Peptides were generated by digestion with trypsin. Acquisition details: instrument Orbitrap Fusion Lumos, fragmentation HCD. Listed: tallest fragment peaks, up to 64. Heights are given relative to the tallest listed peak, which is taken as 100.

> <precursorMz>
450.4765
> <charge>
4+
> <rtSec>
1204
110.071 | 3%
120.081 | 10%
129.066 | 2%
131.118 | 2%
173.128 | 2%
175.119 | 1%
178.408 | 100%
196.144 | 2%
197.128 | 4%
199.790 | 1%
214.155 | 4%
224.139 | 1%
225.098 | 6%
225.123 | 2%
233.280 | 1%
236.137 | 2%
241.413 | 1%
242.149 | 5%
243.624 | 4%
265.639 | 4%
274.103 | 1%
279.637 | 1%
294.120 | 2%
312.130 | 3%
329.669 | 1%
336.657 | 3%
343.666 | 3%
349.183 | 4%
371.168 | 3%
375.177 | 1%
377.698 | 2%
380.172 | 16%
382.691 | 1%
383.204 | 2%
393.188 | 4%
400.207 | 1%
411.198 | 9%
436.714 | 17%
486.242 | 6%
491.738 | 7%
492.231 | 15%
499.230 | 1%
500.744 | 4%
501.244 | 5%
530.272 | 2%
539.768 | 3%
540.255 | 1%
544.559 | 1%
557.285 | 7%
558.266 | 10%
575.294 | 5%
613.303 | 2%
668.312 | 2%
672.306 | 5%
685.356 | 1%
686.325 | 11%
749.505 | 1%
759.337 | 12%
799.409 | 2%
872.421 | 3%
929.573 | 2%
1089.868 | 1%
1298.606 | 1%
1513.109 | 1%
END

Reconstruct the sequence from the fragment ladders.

Since the precursor at m/z 450.4765 has charge 4+, its neutral mass is 1797.877 Da.

Beginning at water plus a proton (19.018), read the y ions from the C-terminus:
y1 175.119: +156.101 = R
y3 349.183: +174.064 = a mass that would fit S + S
y4 486.242: +137.059 = H
y? 672.306: +186.064 = maybe W, or A + D, or E + G; order not shown
y? 759.337: +87.031 = S
y? 872.421: +113.084 = L/I
MH+ minus the last y ion: 926.46 = an open gap

With a proton (1.007) as the starting point, the b ladder from the N-terminus reads:
b2 225.098: +224.091 = maybe H + S; order not shown
b3 312.130: +87.032 = S
b4 411.198: +99.068 = V
b5 558.266: +147.068 = F
b6 686.325: +128.059 = Q
b7 799.409: +113.084 = L/I

From b 799.409, y 872.421 and the neutral mass: 128.06 = Q

Result: <224.091>SVFQLQLS<186.064>H<174.064>R, incomplete where a mass is shown. I and L are not distinguished.

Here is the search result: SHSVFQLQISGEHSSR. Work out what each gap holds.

224.091 Da is SH, whose residues add up to 224.091.
186.064 Da is GE, whose residues add up to 186.064.
174.064 Da is SS, whose residues add up to 174.064.
Total: 1797.876 Da calculated, 1797.877 Da from the precursor.

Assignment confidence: 99%
Ion assignments: y1 175.119 | y3 349.183 | y4 486.242 | y4++ 243.624 | y6 672.306 | y6++ 336.657 | y7 759.337 | y7++ 380.172 | y8 872.421 | y8++ 436.714 | y9++ 500.744 | y10++ 557.285 | b2 225.098 | b3 312.130 | b4 411.198 | b5 558.266 | b5++ 279.637 | b6 686.325 | b6++ 343.666 | b7 799.409 | b7++ 400.207 | y7-H2O++ 371.168 | y9-H2O++ 491.738 | y9-NH3++ 492.231 | b3-H2O 294.120 | b4-H2O 393.188 | b5-H2O 540.255 | b6-H2O 668.312 | a4 383.204 | a5 530.272 | int QL-CO 214.155 | int QL 242.149 | int SGE 274.103 | imm(H) 110.071 | imm(F) 120.081 | y9++ M+1 501.244